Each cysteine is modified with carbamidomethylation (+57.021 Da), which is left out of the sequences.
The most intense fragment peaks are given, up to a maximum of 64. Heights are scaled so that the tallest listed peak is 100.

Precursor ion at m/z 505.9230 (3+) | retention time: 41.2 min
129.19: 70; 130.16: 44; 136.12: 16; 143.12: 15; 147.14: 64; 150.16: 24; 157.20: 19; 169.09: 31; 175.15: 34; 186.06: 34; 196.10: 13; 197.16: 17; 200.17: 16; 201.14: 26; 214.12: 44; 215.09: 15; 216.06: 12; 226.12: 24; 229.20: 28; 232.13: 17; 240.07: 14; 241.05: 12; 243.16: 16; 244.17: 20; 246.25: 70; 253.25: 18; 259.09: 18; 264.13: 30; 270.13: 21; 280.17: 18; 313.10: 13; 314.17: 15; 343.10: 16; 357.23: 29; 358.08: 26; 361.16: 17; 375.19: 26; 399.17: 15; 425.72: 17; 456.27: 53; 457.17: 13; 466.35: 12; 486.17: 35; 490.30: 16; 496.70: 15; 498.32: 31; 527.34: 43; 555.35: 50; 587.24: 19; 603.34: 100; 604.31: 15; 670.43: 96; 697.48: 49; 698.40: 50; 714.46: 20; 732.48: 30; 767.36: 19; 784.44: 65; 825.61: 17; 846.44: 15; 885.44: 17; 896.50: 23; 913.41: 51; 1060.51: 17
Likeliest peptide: LREGVDNEVEEVK
Posterior probability: 99%
PTMs: none | Chemical formula: C63H106N18O25 | Calculated monoisotopic mass: 1514.7577 Da | Mass error: -6.9 ppm | Cleavages seen: 10 of 12 | Species: Prymnesium parvum | Observed mass: 1514.747 Da
Peak annotations:
129.19	y1-H2O
147.14	y1
200.17	b3^2+
246.25	y2
270.13	b2
357.23	y3-H2O
375.19	y3
399.17	b3
456.27	b4
555.35	b5
603.34	y5
604.31	y5 iso1
670.43	b6
732.48	y6
784.44	b7
846.44	y7
913.41	b8
1060.51	y9

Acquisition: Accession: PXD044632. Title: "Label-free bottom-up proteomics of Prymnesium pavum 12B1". The sample material stems from Prymnesium parvum. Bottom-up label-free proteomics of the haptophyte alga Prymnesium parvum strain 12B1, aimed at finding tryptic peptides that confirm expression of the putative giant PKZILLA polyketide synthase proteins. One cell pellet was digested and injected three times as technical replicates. Conditions of this sample: strain: 12B1; material: lyophilized cell pellet; extract: tryptic peptides (urea/SDS lysate). The digesting enzyme was trypsin. MS instrument: Orbitrap Fusion | fragmentation: HCD. Fragment tolerance: 0.5 m/z.